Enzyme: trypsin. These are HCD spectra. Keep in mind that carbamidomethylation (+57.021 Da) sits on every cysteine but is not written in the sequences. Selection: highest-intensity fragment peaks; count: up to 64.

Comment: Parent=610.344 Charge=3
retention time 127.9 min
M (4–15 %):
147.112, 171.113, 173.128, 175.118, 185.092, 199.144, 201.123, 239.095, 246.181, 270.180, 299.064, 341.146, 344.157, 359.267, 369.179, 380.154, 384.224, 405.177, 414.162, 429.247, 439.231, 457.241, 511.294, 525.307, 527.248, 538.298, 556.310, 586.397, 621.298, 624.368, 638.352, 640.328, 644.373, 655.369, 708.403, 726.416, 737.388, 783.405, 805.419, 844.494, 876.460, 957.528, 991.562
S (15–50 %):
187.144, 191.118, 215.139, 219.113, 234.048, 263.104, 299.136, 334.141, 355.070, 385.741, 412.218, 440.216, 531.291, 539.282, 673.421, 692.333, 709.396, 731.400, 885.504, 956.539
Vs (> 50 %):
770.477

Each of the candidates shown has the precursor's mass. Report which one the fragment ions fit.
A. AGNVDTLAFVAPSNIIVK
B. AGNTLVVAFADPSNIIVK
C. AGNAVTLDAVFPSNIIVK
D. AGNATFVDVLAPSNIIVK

Answer B: AGNTLVVAFADPSNIIVK. How many b and y ions match? 7 for A, 14 for B, 7 for C and 7 for D.

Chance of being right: 99%
Peak identities: 147.11 [y(1)+] | 171.11 [int(VA)] | 185.09 [int(PS)] | 187.14 [int(TL-CO)] | 191.12 [int(AF-CO)] | 199.14 [int(VV)] | 215.14 [int(TL)] | 219.11 [int(AF)] | 246.18 [y(2)+] | 270.18 [int(VVA)] | 299.14 [int(PSN)] | 334.14 [int(FAD)] | 344.16 [b(4)+] | 359.27 [y(3)+] | 385.74 [y(7)++] | 405.18 [int(AFAD)] | 412.22 [int(PSNI)] | 414.16 [int(DPSN)] | 429.25 [a(5)+] | 439.23 [b(5)-H2O+] | 440.22 [b(5)-NH3+] | 457.24 [b(5)+] | 525.31 [int(PSNII)] | 538.30 [b(6)-H2O+] | 539.28 [b(6)-NH3+] | 556.31 [b(6)+] | 586.40 [y(5)+] | 624.37 [int(PSNIIV)] | 638.35 [b(7)-NH3+] | 655.37 [b(7)+] | 673.42 [y(6)+] | 708.40 [b(8)-H2O+] | 709.40 [b(8)-NH3+] | 726.42 [b(8)+] | 770.48 [y(7)+] | 885.50 [y(8)+] | 956.54 [y(9)+]